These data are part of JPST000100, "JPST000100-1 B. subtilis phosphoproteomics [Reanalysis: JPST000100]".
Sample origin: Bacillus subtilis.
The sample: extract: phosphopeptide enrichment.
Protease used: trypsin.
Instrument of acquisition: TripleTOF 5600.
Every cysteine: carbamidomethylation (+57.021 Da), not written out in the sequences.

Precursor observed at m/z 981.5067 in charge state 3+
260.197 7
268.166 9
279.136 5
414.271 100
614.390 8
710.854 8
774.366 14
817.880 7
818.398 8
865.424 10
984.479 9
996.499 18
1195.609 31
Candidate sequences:
#1 TTYGAGFRAAAQHSQSLYGLFTSIPGLK	fairly high, 90%
Modifications: none
Molecular formula: C134H204N36O39
Precursor mass error: -3.5 ppm
Matched intensity: 91%
Taxon: Bacillus subtilis
Neutral mass: 2941.498 Da
Residues the ladder does not order: T1-A10, A11-Q12, H13-Q15, L17-G19, L20-T22, S23-I24, P25-G26, L27-K28
Interpreted peaks:
| m/z | ion |
|---|---|
| 260.197 | y2 |
| 414.271 | y4 |
| 614.390 | y6 |
| 996.499 | b10 |
| 1195.609 | b12 |
| 774.366 | b15++ |
| 817.880 | b16++ |
| 984.479 | b19++ |
| 865.424 | b17-H2O++ |
| 268.166 | int(IPG) |